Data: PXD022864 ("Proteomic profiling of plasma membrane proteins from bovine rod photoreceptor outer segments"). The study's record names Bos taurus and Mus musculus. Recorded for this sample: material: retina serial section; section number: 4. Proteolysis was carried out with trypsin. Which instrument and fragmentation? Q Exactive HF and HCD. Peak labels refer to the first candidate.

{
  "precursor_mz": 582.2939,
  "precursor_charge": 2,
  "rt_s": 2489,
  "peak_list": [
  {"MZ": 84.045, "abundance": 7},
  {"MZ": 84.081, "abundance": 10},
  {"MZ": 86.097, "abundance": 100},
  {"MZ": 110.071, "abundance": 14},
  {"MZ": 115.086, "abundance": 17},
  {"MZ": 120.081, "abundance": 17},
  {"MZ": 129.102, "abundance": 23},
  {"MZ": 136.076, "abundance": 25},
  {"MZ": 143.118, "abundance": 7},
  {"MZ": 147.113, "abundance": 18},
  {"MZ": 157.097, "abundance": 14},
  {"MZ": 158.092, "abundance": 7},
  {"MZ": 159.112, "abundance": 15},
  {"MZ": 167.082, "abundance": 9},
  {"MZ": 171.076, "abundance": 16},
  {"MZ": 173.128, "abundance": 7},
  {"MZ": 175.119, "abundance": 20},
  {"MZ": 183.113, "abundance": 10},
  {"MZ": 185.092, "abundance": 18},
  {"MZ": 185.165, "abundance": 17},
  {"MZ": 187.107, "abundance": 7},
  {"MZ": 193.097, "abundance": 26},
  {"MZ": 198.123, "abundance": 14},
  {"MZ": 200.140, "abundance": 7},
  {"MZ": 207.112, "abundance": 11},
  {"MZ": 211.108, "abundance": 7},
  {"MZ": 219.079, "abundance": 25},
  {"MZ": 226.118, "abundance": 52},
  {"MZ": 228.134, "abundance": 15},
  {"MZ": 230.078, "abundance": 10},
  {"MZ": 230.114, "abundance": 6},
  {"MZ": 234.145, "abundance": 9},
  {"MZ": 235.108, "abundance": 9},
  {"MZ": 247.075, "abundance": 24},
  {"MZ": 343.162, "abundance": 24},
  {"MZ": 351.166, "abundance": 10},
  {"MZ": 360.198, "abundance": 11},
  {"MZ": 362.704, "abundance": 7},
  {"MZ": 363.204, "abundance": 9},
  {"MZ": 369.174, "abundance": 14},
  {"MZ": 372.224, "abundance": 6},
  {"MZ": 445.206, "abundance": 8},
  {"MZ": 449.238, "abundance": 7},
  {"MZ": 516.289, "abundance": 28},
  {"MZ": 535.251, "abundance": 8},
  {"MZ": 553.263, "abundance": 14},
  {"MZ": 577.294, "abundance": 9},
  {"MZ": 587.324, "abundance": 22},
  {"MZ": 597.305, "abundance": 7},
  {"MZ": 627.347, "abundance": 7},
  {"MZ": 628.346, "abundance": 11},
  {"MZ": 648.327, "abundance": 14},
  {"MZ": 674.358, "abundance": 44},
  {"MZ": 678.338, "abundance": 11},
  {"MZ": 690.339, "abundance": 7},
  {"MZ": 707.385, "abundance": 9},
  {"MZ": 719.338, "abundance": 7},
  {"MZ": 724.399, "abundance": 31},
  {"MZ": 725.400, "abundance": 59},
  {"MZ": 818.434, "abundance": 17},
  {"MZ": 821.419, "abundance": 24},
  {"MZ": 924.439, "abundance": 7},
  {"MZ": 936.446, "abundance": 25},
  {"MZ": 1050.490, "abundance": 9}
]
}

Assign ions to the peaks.
86.097	immonium L/I
120.081	immonium F
158.092	y1-NH3
175.119	y1
200.140	a2
211.108	b2-NH3
228.134	b2
343.162	b3
360.198	y3
516.289	y5
587.324	y6
674.358	y7
821.419	y8
936.446	y9
1050.490	y10

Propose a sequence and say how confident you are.
#1 INDFSAGVANR (confidence 0.99)